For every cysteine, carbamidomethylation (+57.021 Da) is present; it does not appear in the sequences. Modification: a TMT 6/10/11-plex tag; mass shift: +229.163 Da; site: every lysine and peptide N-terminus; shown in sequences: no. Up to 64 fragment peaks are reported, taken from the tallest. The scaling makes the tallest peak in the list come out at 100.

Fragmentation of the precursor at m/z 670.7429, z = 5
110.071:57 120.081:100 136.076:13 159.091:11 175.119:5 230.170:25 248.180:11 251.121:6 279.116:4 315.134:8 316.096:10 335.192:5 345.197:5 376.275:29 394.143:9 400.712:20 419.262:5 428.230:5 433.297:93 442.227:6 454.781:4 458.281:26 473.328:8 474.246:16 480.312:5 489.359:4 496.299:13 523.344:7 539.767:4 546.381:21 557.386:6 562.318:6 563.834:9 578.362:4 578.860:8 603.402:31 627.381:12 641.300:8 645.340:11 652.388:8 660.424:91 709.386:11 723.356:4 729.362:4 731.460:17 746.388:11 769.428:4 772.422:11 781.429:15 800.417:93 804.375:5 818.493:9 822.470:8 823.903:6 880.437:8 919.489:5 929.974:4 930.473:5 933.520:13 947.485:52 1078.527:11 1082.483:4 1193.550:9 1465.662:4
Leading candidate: ATAGDTHLGGEDFDNRLVSHFVEEFK
ID confidence: 0.90
Molecular formula: C143[13C]8H227N37[15N]2O47
Matched intensity: 26%
Bond coverage: 8 of 25
Measured neutral mass: 3348.678 Da
Identified fragments: [(110.071, "immonium H"), (120.081, "immonium F"), (230.170, "whole tag"), (376.275, "y1"), (442.227, "b7(2+)"), (523.344, "y2"), (645.340, "b5"), (652.388, "y3"), (729.362, "b19(3+)"), (746.388, "b6"), (781.429, "y4")]
Likely interfering peptide: DIPNMFMDSAGGLGK, 3+, precursor 671.02. Ions: y2 433.297, b2 458.281, y3 546.381, y4 603.402, y5 660.424, y6 731.460, b5 800.417, y7 818.493, y8 933.520, b6 947.485, b7 1078.527, b8 1193.550, b12 1465.662

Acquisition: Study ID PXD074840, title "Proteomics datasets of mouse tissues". Origin (species): Mus musculus. Enzymatic digestion was performed using trypsin. The measurements used Orbitrap Exploris 240 as the mass spectrometer and HCD for fragmentation.